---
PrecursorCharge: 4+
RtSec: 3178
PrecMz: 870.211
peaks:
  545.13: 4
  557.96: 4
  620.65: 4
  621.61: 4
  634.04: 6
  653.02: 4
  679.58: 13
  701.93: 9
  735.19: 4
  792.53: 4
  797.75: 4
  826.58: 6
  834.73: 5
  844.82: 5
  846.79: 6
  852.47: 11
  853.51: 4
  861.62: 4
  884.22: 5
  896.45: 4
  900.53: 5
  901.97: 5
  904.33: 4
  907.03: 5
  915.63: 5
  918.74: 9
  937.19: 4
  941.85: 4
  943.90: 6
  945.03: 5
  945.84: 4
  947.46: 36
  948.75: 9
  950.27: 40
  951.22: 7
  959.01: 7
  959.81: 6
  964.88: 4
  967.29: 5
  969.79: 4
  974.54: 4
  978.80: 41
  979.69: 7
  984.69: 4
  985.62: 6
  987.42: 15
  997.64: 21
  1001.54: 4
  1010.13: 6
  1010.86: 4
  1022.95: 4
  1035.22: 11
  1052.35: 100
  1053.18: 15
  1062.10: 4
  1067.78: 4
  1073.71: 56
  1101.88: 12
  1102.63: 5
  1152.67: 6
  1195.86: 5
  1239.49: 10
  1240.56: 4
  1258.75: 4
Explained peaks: 950.27 -> y_16^2, 978.80 -> y_17^2, 1052.35 -> y_18^2, 701.93 -> y_18^3, 1101.88 -> y_19^2, 997.64 -> y_27^3, 1035.22 -> y_28^3, 1073.71 -> b_29^3 or y_29^3, 1239.49 -> y_22^2 or b_23^2
Likeliest peptide: FLDIDGNLLSSTVFGPIDETNDIRLSKQEIK (very likely)
Mods: none; Theoretical neutral mass: 3476.8039 Da; Cleavages seen: 6 of 30; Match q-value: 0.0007; Species: Mesomycoplasma hyopneumoniae; Observed mass: 3476.815 Da

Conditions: Species listed for the study: Mesomycoplasma hyopneumoniae J and Mesomycoplasma hyopneumoniae 7448. The study compares proteome responses to heat and oxidative stress between a pathogenic (7448) and a non-pathogenic (J) strain of Mycoplasma hyopneumoniae. Cultures of each strain were grown under control or stress conditions, with biological replicates each analysed twice by LC-MS/MS. Sample conditions: strain: 7448; treatment: control (no stress). The protein sample was treated with trypsin for digestion. Spectra from LTQ Orbitrap Elite, fragmentation method CID. Fragments were measured at unit resolution, so match them within 0.5 m/z.